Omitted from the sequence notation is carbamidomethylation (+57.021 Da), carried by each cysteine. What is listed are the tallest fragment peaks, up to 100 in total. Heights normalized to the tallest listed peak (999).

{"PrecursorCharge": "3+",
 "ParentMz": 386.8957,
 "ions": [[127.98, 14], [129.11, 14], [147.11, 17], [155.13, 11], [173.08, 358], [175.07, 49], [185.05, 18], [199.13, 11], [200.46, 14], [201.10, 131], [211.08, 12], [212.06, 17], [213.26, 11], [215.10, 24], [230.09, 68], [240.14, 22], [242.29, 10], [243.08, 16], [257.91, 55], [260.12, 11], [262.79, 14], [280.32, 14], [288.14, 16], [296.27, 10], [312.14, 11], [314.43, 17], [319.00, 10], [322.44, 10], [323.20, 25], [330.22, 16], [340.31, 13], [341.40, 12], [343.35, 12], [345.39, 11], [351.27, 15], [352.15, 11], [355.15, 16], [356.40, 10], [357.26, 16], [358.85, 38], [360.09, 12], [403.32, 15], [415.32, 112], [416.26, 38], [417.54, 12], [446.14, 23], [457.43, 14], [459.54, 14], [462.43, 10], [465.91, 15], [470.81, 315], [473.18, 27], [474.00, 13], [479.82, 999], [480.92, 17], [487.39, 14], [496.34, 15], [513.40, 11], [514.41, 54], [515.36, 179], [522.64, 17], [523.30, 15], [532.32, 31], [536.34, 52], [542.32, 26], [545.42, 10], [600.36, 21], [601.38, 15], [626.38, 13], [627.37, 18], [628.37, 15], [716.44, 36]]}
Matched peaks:
ion	m/z
a2	173.08
b2	201.10
y5^2	323.20
y6^2	358.85
y7^2	415.32
y8-18^2	470.81
y8^2	479.82
y4-17	515.36
y4	532.32
y9^2	536.34
y6	716.44
Matches:
* SLEIAIEQKK (99%)
Elemental formula: C51H91N13O17 | Monoisotopic mass: 1157.6656 Da | Error: -0.3 ppm | Explained intensity: 68% | Bonds covered: 6 of 9 | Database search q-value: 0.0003 | Order not shown by the fragments: E7-K10

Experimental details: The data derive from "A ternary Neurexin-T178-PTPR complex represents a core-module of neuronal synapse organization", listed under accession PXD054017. Species listed for the study: Mus musculus and Rattus norvegicus. Sample conditions: material: brain membrane fraction; treatment: affinity purification with anti-NRX1A; method: Orbitrap Elite, CID top10. Proteins were cut into peptides with trypsin. Expect fragment mass errors of up to 0.5 m/z.